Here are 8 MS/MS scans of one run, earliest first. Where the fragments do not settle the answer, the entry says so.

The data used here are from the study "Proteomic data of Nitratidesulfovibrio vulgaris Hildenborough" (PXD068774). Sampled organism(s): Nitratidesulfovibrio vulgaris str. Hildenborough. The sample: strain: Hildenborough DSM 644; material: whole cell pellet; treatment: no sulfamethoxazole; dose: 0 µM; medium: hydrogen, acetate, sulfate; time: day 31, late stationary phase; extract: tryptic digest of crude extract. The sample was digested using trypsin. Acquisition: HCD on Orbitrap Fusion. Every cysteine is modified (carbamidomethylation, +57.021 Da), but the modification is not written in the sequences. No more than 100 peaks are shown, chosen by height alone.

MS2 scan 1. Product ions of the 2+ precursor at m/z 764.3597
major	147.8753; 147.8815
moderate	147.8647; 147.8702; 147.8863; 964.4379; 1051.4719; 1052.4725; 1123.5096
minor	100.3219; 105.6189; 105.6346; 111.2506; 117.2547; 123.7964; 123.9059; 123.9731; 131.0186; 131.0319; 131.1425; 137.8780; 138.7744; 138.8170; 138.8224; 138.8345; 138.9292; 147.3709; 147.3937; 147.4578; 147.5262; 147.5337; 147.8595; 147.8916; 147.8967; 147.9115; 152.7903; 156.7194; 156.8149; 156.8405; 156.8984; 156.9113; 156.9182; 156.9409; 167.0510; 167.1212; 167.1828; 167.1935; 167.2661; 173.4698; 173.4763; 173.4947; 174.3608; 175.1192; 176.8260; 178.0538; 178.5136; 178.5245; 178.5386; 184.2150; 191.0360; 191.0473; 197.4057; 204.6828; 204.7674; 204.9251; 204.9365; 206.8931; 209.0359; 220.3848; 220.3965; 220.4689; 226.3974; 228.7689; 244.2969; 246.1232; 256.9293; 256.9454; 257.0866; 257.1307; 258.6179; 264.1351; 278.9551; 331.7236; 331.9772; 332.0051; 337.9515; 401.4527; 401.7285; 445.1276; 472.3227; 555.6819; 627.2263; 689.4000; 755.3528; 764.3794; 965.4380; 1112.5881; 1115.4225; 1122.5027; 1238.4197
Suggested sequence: QYLASGCCDVVVR at M+1
Match confidence: 75%
Ions assigned: 175.1192 y1, 264.1351 a2, 472.3227 y4, 755.3528 prec-NH3^2+, 964.4379 y8, 965.4380 y8 isotope, 1051.4719 y9, 1052.4725 y9 isotope, 1122.5027 y10, 1123.5096 y10 isotope

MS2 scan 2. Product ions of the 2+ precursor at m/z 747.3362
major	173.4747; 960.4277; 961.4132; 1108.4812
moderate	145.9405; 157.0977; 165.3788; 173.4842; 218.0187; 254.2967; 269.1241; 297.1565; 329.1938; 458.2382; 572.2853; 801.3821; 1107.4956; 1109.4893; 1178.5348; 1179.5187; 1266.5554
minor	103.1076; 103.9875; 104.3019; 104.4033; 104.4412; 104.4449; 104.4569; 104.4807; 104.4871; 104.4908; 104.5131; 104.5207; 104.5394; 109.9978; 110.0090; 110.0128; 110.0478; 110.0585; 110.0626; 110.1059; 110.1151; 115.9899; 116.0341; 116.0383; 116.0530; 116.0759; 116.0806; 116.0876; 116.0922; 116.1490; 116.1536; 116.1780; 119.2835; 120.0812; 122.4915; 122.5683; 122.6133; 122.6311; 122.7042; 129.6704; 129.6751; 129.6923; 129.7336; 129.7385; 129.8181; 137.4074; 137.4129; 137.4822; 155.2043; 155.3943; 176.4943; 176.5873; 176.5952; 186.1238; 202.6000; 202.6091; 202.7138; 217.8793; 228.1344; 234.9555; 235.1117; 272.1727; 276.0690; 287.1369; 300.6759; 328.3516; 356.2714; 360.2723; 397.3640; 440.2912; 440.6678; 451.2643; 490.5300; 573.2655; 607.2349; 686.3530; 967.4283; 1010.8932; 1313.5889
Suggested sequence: VGASAFCDLN(deam)EGPR
Match confidence: 98%
Elemental formula: C62H96N18O23S
Intensity explained: 34%
Backbone bonds with an ion: 11 of 13
Order taken from the database: V1-G2, P13-R14
Ions assigned: 120.0812 imm F, 157.0977 b2, 228.1344 b3, 272.1727 y2, 287.1369 internal GASA, 297.1565 b4-H2O, 329.1938 y3, 458.2382 y4, 573.2655 y5, 686.3530 y6, 801.3821 y7, 961.4132 y8, 1108.4812 y9, 1109.4893 y9 isotope, 1179.5187 y10, 1266.5554 y11

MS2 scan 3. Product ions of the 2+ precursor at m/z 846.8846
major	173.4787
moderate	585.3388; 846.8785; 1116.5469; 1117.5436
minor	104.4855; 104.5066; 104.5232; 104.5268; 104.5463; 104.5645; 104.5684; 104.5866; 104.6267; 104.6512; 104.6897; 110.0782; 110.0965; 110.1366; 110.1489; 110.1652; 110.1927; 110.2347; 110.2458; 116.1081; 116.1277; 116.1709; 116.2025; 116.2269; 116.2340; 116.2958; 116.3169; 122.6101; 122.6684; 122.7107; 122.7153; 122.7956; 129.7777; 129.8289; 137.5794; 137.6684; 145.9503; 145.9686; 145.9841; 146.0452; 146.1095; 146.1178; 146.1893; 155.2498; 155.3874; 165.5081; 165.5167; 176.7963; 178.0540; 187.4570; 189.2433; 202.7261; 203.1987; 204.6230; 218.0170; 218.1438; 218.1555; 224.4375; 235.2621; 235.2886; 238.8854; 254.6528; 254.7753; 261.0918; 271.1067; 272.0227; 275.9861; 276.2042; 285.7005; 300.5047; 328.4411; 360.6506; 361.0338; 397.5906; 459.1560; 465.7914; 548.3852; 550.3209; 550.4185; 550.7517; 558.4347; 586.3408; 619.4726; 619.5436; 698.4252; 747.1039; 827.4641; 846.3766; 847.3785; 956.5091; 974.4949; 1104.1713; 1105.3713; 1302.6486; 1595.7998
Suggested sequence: MEESVCEEIPEAIR at M+1
Match confidence: 90%
Elemental formula: C69H114N18O27S2
Intensity explained: 18%
Backbone bonds with an ion: 7 of 13
Order taken from the database: M1-E2, S4-V5, P10-R14
Ions assigned: 261.0918 b2, 459.1560 b4-H2O, 585.3388 y5, 586.3408 y5 isotope, 698.4252 y6, 827.4641 y7, 956.5091 y8, 1116.5469 y9, 1117.5436 y9 isotope, 1302.6486 y11

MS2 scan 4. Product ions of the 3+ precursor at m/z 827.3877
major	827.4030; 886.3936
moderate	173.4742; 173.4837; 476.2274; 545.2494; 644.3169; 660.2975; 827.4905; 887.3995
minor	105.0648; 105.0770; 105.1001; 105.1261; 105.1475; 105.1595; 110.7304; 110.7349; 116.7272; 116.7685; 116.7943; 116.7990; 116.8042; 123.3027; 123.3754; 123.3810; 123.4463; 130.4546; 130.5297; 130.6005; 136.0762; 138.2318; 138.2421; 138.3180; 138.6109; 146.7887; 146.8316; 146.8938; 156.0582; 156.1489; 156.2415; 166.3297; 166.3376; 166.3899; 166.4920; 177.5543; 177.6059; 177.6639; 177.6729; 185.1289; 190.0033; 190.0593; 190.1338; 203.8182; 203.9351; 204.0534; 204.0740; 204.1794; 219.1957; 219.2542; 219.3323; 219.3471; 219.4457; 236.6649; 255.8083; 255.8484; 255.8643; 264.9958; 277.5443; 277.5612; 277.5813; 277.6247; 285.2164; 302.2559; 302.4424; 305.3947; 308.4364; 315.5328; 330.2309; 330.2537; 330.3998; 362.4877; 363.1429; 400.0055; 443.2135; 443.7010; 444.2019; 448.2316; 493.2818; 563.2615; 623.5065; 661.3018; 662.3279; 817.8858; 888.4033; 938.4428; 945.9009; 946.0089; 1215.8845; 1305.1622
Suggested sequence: ALEEAGGVTTSYVESVPEGPDSER at M+1
Match confidence: 60%
Ions assigned: 136.0762 imm Y, 185.1289 b2, 443.2135 b4, 443.7010 y8^2+, 444.2019 y8^2+ isotope, 660.2975 y6, 661.3018 y6 isotope, 886.3936 y8, 887.3995 y8 isotope, 888.4033 y8 2nd isotope

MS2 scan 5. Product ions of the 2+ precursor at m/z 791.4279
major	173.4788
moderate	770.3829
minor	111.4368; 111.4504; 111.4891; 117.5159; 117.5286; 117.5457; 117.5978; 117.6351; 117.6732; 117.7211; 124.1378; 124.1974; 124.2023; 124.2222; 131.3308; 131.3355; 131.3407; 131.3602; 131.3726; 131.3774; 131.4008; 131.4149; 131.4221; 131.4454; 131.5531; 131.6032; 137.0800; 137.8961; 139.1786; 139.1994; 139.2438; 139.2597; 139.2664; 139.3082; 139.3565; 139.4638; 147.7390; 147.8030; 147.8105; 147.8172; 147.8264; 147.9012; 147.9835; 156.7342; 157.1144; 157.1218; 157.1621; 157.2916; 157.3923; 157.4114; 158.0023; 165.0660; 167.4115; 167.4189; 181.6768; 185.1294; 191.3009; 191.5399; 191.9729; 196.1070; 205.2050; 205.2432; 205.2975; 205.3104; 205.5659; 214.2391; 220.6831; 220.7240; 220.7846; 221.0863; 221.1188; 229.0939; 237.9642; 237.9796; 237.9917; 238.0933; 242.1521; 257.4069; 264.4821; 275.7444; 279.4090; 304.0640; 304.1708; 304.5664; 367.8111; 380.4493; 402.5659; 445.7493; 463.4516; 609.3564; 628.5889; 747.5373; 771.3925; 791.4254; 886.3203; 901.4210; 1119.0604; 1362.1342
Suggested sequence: ALIPSVVMPPSEGQR at M+1
Match confidence: 30%
Ions assigned: 185.1294 b2, 770.3829 y7, 771.3925 y7 isotope, 901.4210 y8

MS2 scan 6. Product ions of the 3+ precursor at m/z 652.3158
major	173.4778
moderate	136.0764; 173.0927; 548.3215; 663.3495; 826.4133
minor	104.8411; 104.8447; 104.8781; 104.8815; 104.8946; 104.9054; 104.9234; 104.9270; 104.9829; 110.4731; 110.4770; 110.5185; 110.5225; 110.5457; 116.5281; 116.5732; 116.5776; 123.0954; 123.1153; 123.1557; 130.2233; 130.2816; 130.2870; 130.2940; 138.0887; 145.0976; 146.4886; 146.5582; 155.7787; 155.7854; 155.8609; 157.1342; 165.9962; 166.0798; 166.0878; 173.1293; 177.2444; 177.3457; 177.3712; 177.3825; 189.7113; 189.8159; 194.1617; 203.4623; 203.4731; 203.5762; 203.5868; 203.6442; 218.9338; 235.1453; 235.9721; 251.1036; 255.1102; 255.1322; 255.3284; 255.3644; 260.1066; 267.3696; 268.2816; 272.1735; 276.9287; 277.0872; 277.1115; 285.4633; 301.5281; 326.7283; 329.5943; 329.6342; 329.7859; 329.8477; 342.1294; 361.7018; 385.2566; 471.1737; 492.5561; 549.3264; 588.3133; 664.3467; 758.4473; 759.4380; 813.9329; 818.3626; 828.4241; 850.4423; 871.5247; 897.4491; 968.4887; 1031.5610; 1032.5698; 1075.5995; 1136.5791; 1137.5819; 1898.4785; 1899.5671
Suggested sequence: ALYPDEEPAAAYDYLPR at M+1
Match confidence: 99%
Elemental formula: C90H128N20O29
Intensity explained: 29%
Backbone bonds with an ion: 8 of 16
Order taken from the database: A1-E7, P8-A9, P16-R17
Ions assigned: 136.0764 imm Y, 157.1342 a2, 272.1735 y2, 342.1294 internal PDE, 385.2566 y3, 471.1737 internal PDEE, 548.3215 y4, 549.3264 y4 isotope, 663.3495 y5, 664.3467 y5 isotope, 818.3626 b7, 826.4133 y6, 897.4491 y7, 968.4887 y8, 1136.5791 y10, 1137.5819 y10 isotope

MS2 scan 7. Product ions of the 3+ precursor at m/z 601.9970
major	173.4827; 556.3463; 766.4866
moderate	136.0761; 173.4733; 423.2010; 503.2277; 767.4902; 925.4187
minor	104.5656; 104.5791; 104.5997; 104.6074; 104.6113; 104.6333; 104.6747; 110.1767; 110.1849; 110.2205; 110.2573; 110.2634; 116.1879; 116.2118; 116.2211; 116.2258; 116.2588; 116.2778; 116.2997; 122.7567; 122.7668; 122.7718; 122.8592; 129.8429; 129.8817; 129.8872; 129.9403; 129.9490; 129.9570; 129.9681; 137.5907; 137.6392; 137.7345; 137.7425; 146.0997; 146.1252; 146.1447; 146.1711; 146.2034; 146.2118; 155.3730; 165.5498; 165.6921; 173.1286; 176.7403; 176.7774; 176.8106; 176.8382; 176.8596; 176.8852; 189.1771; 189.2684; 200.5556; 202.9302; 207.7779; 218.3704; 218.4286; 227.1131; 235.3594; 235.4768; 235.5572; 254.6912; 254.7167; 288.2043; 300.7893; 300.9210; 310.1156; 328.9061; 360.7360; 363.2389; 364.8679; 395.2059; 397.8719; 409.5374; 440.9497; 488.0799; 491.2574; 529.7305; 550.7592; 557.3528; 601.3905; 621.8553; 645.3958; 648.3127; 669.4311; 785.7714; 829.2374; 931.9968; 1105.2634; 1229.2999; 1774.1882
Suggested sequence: N(deam)GHIPGAYNIPLPQLAK
Match confidence: 85%
Elemental formula: C83H130N22O23
Intensity explained: 31%
Backbone bonds with an ion: 7 of 16
Order taken from the database: N1-H3, P5-A7, Y8-N9, P13-K17
Ions assigned: 136.0761 imm Y, 310.1156 b3, 395.2059 a4, 423.2010 b4, 503.2277 b5-NH3, 556.3463 y5, 557.3528 y5 isotope, 648.3127 b7, 669.4311 y6, 766.4866 y7, 767.4902 y7 isotope, 925.4187 b9

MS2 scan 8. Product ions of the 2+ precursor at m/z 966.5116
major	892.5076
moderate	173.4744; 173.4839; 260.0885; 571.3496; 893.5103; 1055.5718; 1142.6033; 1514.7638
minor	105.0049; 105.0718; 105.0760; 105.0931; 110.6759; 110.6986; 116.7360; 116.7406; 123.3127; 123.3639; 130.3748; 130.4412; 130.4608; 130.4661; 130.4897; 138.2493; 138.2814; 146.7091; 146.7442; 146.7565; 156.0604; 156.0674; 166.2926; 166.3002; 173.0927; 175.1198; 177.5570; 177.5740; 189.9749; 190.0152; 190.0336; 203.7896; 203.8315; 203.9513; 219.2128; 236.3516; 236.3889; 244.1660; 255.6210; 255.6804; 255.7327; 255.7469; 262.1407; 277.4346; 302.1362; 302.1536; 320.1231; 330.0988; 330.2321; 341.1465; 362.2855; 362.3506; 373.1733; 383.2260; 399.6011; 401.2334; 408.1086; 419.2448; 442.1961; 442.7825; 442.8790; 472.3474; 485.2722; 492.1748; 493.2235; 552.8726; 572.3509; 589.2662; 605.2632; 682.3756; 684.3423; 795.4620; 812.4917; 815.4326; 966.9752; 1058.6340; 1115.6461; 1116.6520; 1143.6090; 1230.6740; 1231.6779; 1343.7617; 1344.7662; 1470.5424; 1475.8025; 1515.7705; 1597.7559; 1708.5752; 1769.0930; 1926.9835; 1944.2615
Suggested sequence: TAEGVMLN(deam)GFVLQPIVDK
Match confidence: 70%
Ions assigned: 173.0927 b2, 262.1407 y2, 302.1362 b3, 341.1465 b4-H2O, 571.3496 y5, 572.3509 y5 isotope, 589.2662 b6, 682.3756 y6-NH3, 684.3423 b7-H2O, 795.4620 y7-NH3, 812.4917 y7, 1058.6340 y9, 1115.6461 y10, 1116.6520 y10 isotope, 1230.6740 y11, 1343.7617 y12, 1344.7662 y12 isotope